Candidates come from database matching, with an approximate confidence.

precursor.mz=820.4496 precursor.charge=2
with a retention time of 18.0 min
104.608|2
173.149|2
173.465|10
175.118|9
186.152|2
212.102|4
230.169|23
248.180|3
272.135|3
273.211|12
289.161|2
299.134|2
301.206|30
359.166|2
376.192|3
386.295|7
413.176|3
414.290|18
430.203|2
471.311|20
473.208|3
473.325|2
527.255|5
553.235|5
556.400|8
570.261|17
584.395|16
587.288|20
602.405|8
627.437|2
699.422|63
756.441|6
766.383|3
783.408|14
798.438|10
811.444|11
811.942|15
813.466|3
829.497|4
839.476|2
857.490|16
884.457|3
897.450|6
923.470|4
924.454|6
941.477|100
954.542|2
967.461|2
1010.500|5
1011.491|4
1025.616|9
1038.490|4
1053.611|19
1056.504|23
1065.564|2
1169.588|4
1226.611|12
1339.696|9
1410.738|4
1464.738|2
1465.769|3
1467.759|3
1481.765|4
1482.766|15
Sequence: [+229.1629]-ALGLN[+0.9840]GTPVPNSNR
Probability: 99%
Other candidates: none found
Chemical formula: C67[13C]4H119N20[15N]O23
Theoretical neutral mass: 1638.8892 Da
Error: -2.8 ppm
Organism: Chaetomium thermophilum
Precursor neutral mass: 1638.885 Da
Stretches of unproven order: P10-N11
Fragment ions: 175.118 [y1], 212.102 [internal PN], 230.169 [tag ion], 272.135 [y2-NH3], 273.211 [a1], 289.161 [y2], 299.134 [internal PNS], 301.206 [b1], 359.166 [y3-NH3], 376.192 [y3], 386.295 [a2], 413.176 [internal PNSN], 414.290 [b2], 471.311 [b3], 473.208 [y4-NH3], 556.400 [a4], 570.261 [y5-NH3], 584.395 [b4], 587.288 [y5], 699.422 [b5], 756.441 [b6], 766.383 [y7-NH3], 783.408 [y7], 811.444 [p-H2O^2+], 811.942 [p-NH3^2+], 829.497 [a7], 839.476 [b7-H2O], 857.490 [b7], 884.457 [y8], 923.470 [y9-H2O], 924.454 [y9-NH3], 941.477 [y9], 954.542 [b8], 1025.616 [a9], 1038.490 [y10-H2O], 1053.611 [b9], 1056.504 [y10], 1169.588 [y11], 1226.611 [y12], 1339.696 [y13], 1465.769 [b13]

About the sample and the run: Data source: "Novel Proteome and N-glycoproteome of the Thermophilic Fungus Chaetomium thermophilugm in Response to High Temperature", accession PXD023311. This one is from Thermochaetoides thermophila. Recorded for this sample: strain: CGMCC 3.17990; material: mycelium; medium: CCM medium; time: 3 days growth; temperature: 30, 50 and 55 °C mixed in one TMT set; fraction: 8. The digest was prepared with trypsin. Fragmentation was carried out by HCD, with Q Exactive Plus as the instrument.